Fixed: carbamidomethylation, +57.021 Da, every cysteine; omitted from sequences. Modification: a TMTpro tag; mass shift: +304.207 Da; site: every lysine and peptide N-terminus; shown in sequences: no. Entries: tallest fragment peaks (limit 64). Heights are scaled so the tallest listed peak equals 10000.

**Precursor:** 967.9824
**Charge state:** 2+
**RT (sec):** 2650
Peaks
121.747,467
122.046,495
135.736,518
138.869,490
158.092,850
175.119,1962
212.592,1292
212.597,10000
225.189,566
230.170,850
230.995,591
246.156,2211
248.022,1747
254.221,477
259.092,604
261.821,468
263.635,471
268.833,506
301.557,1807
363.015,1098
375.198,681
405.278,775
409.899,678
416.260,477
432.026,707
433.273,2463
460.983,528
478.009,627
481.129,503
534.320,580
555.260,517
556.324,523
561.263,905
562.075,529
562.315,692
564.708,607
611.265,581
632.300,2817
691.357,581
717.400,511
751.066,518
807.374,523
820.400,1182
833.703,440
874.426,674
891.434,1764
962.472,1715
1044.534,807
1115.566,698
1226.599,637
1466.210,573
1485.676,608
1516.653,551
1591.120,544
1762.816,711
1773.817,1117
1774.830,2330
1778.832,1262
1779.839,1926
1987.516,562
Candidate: QEEEAAVLEAGEEAR, almost certain, 99%
PTMs: only the fixed ones; Elemental formula: C74[13C]7H132N20[15N]2O32; Monoisotopic mass: 1933.9554 Da; Precursor mass error: -2.6 ppm; Share of listed intensity explained: 36%; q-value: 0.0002; Protein match: Myosin heavy chain 14 (Myh14, A0A8I6A9A3); Observed mass: 1933.950 Da; Order not fixed by the main ion series: L8-E9, G11-E12
Ions assigned:
- 158.092: y1-NH3+
- 175.119: y1+
- 246.156: y2+
- 375.198: y3+
- 405.278: a1+
- 433.273: b1+
- 534.320: a2+
- 561.263: y5+
- 562.315: b2+
- 632.300: y6+
- 691.357: b3+
- 820.400: b4+
- 874.426: y8+
- 891.434: b5+
- 962.472: b6+
- 1044.534: y10+
- 1115.566: y11+
- 1226.599: y12-H2O+
- 1485.676: y14-NH3+

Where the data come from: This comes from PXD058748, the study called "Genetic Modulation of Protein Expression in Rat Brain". Organism: Rattus norvegicus. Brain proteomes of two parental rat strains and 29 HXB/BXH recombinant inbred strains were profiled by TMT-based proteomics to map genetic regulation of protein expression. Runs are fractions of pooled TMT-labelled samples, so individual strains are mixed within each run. Recorded for this sample: material: whole brain. Enzyme: trypsin. The fragmentation method was HCD, and the measurements were made on Orbitrap Fusion.